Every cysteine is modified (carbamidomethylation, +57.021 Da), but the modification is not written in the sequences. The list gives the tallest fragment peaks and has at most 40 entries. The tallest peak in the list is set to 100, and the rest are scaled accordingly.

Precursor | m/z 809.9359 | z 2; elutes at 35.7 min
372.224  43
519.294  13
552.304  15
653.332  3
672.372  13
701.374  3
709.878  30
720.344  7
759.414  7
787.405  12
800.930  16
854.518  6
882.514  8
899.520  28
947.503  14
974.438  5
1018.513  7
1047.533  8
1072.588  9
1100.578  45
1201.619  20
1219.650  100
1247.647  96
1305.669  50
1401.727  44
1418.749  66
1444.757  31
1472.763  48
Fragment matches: 372.224 y4, 519.294 y5 +F, 947.503 y8 +PLW(diox), 552.304 y9 2+ +R, 1305.669 y11 +SD, 653.332 y11 2+, 1418.749 y12 +I, 709.878 y12 2+, 759.414 y13 2+ +V, 672.372 b6, 882.514 b8 +PL, 1100.578 b9 +W(diox), 1247.647 b10 +F, 1401.727 b12 +PG, 701.374 b12 2+, 1472.763 b13 +A, 720.344 y6-NH3, 1201.619 y10-NH3, 854.518 a8, 1072.588 a9, 1219.650 a10, 1444.757 a13, 800.930 parent-H2O 2+
Peptide: TVISDRPLW(diox)FPGAK
Certainty: 0.90
Other candidates: none found
Formula: C75H115N19O21
Calculated mass: 1617.8515 Da
Share of listed intensity explained: 92%
Bond coverage: 10 of 13
Measured neutral mass: 1617.857 Da

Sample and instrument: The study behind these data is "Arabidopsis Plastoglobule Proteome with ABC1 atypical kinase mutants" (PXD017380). Origin (species): Arabidopsis thaliana. Experimental condition: strain: Col-0; time: 2.5 weeks growth; medium: soil, 16 hour photoperiod. Cleavage enzyme: trypsin. Run on Q Exactive.